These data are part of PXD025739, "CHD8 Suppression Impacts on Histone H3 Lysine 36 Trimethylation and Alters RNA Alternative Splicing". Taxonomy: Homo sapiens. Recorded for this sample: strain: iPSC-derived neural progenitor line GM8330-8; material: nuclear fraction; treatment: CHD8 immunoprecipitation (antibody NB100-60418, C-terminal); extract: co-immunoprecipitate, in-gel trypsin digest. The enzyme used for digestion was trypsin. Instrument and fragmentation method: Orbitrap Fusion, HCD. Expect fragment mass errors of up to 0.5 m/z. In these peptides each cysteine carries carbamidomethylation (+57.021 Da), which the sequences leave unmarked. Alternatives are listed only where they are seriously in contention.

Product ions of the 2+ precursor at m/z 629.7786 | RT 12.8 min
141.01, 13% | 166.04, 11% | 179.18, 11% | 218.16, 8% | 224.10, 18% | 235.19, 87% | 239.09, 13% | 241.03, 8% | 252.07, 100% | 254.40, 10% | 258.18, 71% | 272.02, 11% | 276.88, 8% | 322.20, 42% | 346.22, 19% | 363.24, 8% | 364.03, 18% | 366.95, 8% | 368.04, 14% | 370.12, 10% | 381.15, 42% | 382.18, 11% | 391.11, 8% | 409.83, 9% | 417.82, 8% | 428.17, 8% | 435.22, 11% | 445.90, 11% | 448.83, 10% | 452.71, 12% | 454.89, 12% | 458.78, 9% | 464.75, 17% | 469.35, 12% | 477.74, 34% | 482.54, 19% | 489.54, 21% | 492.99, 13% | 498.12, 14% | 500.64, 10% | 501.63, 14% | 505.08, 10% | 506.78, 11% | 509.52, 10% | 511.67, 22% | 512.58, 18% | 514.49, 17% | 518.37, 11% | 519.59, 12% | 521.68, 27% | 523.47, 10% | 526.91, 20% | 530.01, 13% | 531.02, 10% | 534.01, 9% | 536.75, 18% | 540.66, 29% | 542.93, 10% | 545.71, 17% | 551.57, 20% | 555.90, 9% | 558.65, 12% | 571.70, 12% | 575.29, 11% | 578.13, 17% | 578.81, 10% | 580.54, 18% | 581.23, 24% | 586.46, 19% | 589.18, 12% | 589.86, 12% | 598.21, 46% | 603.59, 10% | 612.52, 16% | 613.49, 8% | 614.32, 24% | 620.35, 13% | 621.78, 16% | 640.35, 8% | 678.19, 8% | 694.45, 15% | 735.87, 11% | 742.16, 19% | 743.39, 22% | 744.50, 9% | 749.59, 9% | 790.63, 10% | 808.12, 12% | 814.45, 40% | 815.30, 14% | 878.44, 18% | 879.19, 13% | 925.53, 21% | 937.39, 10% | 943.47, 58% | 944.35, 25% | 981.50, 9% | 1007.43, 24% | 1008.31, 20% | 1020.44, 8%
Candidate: NHEAQ[Deamidated]IQDM[Oxidation]R, high
Monoisotopic mass: 1257.5408 Da
Bond coverage: 4 of 9
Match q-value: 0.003
Source protein: Myosin-10 (MYH10, P35580)
Species: Homo sapiens
Residues whose order the peaks leave open: N1-H2, A4-Q5, I6-D8, M9-R10
Fragment assignments:
a2+	224.10
b2+	252.07
y2+	322.20
b3-H2O+	363.24
b3-NH3+	364.03
b3+	381.15
b3+ isotope	382.18
b4-NH3+	435.22
b5+	581.23
y7+	878.44
b8+	937.39
y8+	1007.43